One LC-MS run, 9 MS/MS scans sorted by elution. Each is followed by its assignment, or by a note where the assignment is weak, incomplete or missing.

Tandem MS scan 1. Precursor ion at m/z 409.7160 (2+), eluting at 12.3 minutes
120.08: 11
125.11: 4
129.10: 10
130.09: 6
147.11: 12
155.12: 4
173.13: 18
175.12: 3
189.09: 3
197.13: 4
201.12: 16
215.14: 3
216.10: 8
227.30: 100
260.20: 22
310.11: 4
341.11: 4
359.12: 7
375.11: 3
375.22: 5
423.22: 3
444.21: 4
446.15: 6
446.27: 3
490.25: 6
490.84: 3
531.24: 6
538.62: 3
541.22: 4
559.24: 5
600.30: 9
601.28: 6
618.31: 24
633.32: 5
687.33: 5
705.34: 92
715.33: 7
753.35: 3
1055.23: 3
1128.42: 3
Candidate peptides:
1. LSQDDIK, secure, 99%
Monoisotopic mass: 817.4181 Da; Backbone bonds with an ion: 6 of 6; Order not fixed by the main ion series: none
Identified fragments: 147.11 y1 +K, 260.20 y2 +I, 375.22 y3 +D, 490.25 y4 +D, 618.31 y5 +Q, 705.34 y6 +S, 201.12 b2 +LS, 444.21 b4 +QD, 559.24 b5 +D, 129.10 y1-H2O, 130.09 y1-NH3, 600.30 y5-H2O, 601.28 y5-NH3, 687.33 y6-H2O, 541.22 b5-H2O, 173.13 a2, 531.24 a5, 216.10 internal SQ, 359.12 internal QDD, 446.15 internal SQDD

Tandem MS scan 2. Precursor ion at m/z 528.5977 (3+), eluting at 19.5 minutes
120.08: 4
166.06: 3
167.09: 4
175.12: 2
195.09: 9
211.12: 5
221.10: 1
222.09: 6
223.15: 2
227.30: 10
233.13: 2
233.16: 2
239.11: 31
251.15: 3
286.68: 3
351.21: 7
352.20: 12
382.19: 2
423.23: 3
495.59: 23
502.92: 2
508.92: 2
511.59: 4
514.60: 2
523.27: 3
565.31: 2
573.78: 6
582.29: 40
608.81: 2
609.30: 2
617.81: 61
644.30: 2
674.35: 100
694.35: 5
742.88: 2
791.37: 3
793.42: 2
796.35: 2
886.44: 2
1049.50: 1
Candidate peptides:
1. TEREQFVEFRDK, probable, 90%
Monoisotopic mass: 1582.7740 Da; Backbone bonds with an ion: 4 of 11; Order not fixed by the main ion series: T1-Q5, F9-K12
Identified fragments: 565.31 y4, 694.35 y5 +E, 793.42 y6 +V, 644.30 b5, 791.37 b6 +F, 120.08 immonium F

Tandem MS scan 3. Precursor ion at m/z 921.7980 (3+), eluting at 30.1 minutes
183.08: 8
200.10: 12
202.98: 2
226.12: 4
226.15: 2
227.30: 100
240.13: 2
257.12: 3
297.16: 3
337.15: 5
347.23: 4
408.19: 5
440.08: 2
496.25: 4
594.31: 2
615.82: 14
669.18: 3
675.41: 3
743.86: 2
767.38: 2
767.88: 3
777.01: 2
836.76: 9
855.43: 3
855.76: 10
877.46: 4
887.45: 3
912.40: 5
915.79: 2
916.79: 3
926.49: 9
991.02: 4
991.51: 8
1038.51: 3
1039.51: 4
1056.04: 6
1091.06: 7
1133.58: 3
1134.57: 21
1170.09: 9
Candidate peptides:
1. AQGPAASAEEPKPVEAPAANSDQTVTVK, probable, 90%
Monoisotopic mass: 2762.3723 Da; Backbone bonds with an ion: 13 of 27; Order not fixed by the main ion series: A1-Q2, P4-A5, A8-E9, P11-A16, S21-D22, Q23-V25, T26-K28
Identified fragments: 347.23 y3 +TVK, 675.41 y6 +QTV, 877.46 y8 +SD, 991.51 y9 +N, 1133.58 y11 +AA, 615.82 y12++ +P, 926.49 y18++, 991.02 y19++ +E, 1091.06 y21++ +AE, 1134.57 y22++ +S, 1170.09 y23++ +A, 855.43 y26+++ +GPA, 200.10 b2 +AQ, 257.12 b3 +G, 496.25 b6 +PAA, 912.40 b10, 767.38 b16++, 183.08 b2-NH3, 337.15 b4-NH3, 408.19 b5-NH3, 915.79 prec-H2O+++, 226.12 internal GPA, 226.15 internal PK, 240.13 internal PAA, 297.16 internal GPAA, 767.88 b16++ M+1

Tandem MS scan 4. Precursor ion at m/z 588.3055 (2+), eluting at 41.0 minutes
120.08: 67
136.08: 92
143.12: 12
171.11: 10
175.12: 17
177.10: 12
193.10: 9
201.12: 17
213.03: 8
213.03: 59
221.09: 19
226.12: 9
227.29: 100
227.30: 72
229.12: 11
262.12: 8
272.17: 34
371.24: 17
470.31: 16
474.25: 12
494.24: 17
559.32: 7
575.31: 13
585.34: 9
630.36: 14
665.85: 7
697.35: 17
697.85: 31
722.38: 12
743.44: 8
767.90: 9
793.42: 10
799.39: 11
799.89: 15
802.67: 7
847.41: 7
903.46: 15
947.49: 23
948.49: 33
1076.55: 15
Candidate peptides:
1. VEGPAFTDAIR, secure, 99%
Monoisotopic mass: 1174.5982 Da; Backbone bonds with an ion: 5 of 10; Order not fixed by the main ion series: V1-E2, G3-P4, T7-I10
Identified fragments: 175.12 y1 +R, 575.31 y5, 722.38 y6 +F, 793.42 y7 +A, 947.49 y9 +GP, 474.25 y9++, 229.12 b2 +VE, 201.12 a2, 226.12 internal GPA, 120.08 immonium F
Further peaks fit a co-eluting peptide: YGFGLM[Oxidation]QPEHDVPVR (3+), giving 221.09 b2, 371.24 y3, 470.31 y4, 585.34 y5, 948.49 y8, 1076.55 y9

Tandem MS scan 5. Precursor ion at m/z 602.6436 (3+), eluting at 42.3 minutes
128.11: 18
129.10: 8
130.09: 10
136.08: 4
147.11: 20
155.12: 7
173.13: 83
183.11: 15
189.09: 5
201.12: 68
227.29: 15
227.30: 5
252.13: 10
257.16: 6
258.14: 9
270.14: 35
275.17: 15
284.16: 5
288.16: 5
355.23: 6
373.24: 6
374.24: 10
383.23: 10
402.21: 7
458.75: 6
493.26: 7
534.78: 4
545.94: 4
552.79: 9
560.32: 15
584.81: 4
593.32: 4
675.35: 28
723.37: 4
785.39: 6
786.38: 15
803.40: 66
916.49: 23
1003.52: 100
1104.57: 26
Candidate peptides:
1. LGPHAGDVEGHLSFLEK, uncertain, 60%
Identified fragments: 147.11 y1 +K, 545.94 y15+++, 129.10 y1-H2O, 130.09 y1-NH3, 258.14 y2-H2O
Further peaks fit a co-eluting peptide: VTSIQDWVQK (2+), giving 201.12 b2, 275.17 y2, 288.16 b3, 374.24 y3, 560.32 y4, 675.35 y5, 803.40 y6, 916.49 y7, 1003.52 y8, 1104.57 y9

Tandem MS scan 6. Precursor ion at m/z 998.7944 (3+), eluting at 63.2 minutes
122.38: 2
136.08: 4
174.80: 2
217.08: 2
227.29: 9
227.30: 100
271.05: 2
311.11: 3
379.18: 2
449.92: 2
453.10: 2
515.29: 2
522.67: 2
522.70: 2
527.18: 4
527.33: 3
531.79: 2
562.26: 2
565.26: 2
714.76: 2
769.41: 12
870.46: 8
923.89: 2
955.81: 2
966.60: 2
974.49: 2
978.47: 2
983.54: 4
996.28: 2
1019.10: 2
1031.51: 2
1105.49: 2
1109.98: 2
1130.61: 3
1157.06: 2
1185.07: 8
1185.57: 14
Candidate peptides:
1. TDYM[Oxidation]VGSYGPRAEEYEFLTPVEEAPK, probable, 90%
Monoisotopic mass: 2993.3641 Da; Backbone bonds with an ion: 8 of 25; Order not fixed by the main ion series: T1-D2, Y3-M4, G6-Y8, G9-E16, P20-K26
Identified fragments: 769.41 y7, 870.46 y8 +T, 983.54 y9 +L, 1130.61 y10 +F, 1031.51 y18++, 1185.07 y21++ +GSY, 217.08 b2 +TD, 527.18 b4 +YM[Oxidation], 923.89 b16-H2O++, 136.08 immonium Y, 1185.57 y21++ M+1

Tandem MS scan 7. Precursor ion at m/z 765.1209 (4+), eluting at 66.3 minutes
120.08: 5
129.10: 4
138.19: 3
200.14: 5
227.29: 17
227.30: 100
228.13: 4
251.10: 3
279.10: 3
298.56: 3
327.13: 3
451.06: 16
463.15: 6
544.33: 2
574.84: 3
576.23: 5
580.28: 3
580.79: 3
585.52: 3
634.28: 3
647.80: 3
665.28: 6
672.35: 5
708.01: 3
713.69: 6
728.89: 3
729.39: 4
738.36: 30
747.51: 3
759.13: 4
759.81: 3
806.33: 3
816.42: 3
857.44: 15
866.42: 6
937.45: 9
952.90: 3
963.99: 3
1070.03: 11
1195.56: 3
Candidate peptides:
1. NISDGFDGIPDNVDAALALPAHSYSGRER, probable, 90%
Monoisotopic mass: 3056.4588 Da; Backbone bonds with an ion: 9 of 28; Order not fixed by the main ion series: N1-I2, S3-F6, D7-G8, P10-D11, N12-V13, D14-A16, A18-L19, P20-R29
Identified fragments: 580.28 y10++, 672.35 y12++ +AL, 728.89 y13++ +L, 857.44 y16++ +DAA, 963.99 y18++ +NV, 1070.03 y20++ +PD, 713.69 y20+++, 228.13 b2 +NI, 634.28 b6, 806.33 b8 +DG, 200.14 a2, 327.13 internal PDN, 120.08 immonium F, 580.79 y10++ M+1, 729.39 y13++ M+1

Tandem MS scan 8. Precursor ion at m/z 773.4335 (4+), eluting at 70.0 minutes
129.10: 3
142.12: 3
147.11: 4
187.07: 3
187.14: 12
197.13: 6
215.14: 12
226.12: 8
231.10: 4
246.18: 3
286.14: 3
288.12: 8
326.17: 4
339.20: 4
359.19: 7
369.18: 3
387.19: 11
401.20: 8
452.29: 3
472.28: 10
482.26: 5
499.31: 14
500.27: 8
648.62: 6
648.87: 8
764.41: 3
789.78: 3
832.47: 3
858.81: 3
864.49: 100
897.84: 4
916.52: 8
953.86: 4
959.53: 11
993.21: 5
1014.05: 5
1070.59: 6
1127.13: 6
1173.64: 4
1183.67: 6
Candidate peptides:
1. ITEGVPQLLIVLTADRSGDDVRNPSVVVK, probable, 90%
Monoisotopic mass: 3089.7085 Da; Backbone bonds with an ion: 13 of 28; Order not fixed by the main ion series: P6-Q7, V11-D15, R16-D20, V21-V27
Identified fragments: 147.11 y1 +K, 246.18 y2 +V, 499.31 y9++, 764.41 y14++, 1014.05 y19++, 1070.59 y20++ +I, 1127.13 y21++ +L, 1183.67 y22++ +L, 864.49 y24+++ +PQ, 916.52 y26+++ +GV, 959.53 y27+++ +E, 993.21 y28+++ +T, 215.14 b2 +IT, 401.20 b4 +EG, 500.27 b5 +V, 129.10 y1-H2O, 197.13 b2-H2O, 326.17 b3-H2O, 482.26 b5-H2O, 187.14 a2, 472.28 a5, 187.07 internal EG, 226.12 internal PQ, 231.10 internal TE, 286.14 internal EGV, 288.12 internal TEG, 339.20 internal PQL, 387.19 internal TEGV, 452.29 internal PQLL

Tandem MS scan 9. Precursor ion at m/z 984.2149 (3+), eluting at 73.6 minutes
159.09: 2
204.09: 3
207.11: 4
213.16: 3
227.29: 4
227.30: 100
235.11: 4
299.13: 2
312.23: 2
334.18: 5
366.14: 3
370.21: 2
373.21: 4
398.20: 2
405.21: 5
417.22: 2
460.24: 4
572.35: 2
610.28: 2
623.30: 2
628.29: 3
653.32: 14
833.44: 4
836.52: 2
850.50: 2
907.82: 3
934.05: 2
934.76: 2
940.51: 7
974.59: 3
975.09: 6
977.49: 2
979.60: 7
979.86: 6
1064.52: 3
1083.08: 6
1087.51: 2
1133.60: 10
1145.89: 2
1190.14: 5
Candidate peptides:
1. IVVLM[Oxidation]LTGEVPEQQLEEAQRVILQAK, probable, 90%
Monoisotopic mass: 2949.6209 Da; Backbone bonds with an ion: 6 of 25; Order not fixed by the main ion series: I1-V2, L4-M5, G8-V10, P11-K26
Identified fragments: 940.51 y16++, 1083.08 y19++ +GEV, 1133.60 y20++ +T, 213.16 b2 +IV, 312.23 b3 +V, 572.35 b5 +LM[Oxidation]

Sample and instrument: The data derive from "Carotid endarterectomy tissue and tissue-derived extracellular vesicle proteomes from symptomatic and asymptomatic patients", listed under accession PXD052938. The sample originates from Homo sapiens. Enzyme: trypsin. Instrument: Orbitrap Exploris 480 (fragmentation by HCD).